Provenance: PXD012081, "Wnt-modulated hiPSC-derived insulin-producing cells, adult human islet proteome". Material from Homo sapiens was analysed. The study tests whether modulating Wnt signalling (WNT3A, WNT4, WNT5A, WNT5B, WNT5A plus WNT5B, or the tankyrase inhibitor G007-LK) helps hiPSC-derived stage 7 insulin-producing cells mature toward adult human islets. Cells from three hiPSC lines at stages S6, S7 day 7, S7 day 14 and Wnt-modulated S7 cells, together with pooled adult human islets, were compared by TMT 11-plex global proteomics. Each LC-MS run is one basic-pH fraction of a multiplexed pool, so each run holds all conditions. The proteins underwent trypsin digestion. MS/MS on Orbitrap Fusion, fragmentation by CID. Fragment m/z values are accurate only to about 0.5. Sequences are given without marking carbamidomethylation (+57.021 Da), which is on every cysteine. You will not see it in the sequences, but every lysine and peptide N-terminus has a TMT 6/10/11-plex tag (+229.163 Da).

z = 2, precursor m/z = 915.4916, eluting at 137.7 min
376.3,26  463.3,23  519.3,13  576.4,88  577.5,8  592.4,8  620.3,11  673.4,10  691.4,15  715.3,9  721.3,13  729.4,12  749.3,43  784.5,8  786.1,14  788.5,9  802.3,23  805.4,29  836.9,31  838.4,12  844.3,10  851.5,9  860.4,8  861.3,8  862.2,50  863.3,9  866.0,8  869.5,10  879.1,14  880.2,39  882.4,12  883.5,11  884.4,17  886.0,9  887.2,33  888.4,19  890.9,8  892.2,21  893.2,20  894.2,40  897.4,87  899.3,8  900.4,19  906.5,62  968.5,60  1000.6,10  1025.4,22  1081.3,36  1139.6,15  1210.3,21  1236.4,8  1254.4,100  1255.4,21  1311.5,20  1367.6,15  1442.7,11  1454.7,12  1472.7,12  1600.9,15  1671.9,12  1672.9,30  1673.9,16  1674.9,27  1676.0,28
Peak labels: 376.3 -> y1, 463.3 -> y2, 519.3 -> b3, 576.4 -> y3, 577.5 -> y3 13C, 592.4 -> a4, 620.3 -> b4, 691.4 -> y4, 721.3 -> a5, 749.3 -> b5, 805.4 -> y5, 844.3 -> b6-18, 862.2 -> b6, 863.3 -> b6 13C, 906.5 -> precursor-18^2, 968.5 -> y6, 1025.4 -> b7, 1081.3 -> y7, 1139.6 -> b8, 1210.3 -> y8, 1236.4 -> b9-18, 1254.4 -> b9, 1255.4 -> b9 13C, 1311.5 -> y9, 1367.6 -> b10, 1442.7 -> y10, 1454.7 -> b11
Match: GTMTEIYNDLSK (0.99)
Modifications: only the fixed ones
Elemental formula: C74[13C]8H134N16[15N]2O26S
Calculated mass: 1828.9646 Da
Matched intensity: 52%
Source protein: MYND-type zinc finger-containing chromatin reader ZMYND8 (ZMYND8, Q9ULU4)
Species: Homo sapiens
Neutral mass: 1828.969 Da